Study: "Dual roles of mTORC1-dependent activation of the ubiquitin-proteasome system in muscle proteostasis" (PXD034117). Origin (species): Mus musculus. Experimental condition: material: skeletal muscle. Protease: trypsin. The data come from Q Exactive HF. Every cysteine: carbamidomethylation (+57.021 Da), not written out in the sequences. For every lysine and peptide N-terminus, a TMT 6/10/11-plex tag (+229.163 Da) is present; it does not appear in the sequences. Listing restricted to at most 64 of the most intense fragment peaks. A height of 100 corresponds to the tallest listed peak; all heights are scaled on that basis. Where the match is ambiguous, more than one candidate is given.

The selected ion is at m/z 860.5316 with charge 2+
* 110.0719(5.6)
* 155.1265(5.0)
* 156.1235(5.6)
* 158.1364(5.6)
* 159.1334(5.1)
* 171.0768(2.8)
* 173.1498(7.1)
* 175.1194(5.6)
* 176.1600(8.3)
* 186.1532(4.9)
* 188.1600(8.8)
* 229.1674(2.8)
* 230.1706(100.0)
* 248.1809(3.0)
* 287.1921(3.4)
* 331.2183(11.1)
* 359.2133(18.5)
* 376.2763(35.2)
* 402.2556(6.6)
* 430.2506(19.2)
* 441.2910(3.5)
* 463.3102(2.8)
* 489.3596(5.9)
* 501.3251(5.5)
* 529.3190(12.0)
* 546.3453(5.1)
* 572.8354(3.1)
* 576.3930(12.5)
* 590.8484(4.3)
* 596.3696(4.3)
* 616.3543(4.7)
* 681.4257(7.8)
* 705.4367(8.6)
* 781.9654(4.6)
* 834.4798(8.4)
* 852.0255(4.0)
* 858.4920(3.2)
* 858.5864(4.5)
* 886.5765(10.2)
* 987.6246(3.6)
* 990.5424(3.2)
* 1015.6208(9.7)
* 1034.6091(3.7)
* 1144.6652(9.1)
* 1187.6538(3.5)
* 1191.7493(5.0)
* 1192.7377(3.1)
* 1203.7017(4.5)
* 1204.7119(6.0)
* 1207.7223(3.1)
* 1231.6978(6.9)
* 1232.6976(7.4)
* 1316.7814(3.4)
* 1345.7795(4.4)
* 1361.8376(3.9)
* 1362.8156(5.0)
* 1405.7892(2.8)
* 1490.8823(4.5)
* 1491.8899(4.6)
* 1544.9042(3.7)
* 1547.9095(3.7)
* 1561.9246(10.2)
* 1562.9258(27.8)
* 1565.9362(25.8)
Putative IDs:
* EAVKEESIK	99%
Modifications: only the fixed ones | Chemical formula: C68[13C]12H137N14[15N]3O23 | Precursor mass error: +5.8 ppm | Matched intensity: 60% | Bond coverage: 8 of 8 | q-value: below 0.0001 | Measured neutral mass: 1719.049 Da
Peak identities: intact tag = 230.1706, a1 = 331.2183, b1 = 359.2133, y1 = 376.2763, a2 = 402.2556, b2 = 430.2506, y2 = 489.3596, a3 = 501.3251, b3 = 529.3190, b6++ = 572.8354, y3 = 576.3930, y6++ = 596.3696, b7++ = 616.3543, y8++ = 681.4257, y4 = 705.4367, y5 = 834.4798, a4 = 858.5864, b4 = 886.5765, a5 = 987.6246, b5 = 1015.6208, b6 = 1144.6652, a7 = 1203.7017, a7 M+1 = 1204.7119, b7 = 1231.6978, b7 M+1 = 1232.6976, y8 = 1361.8376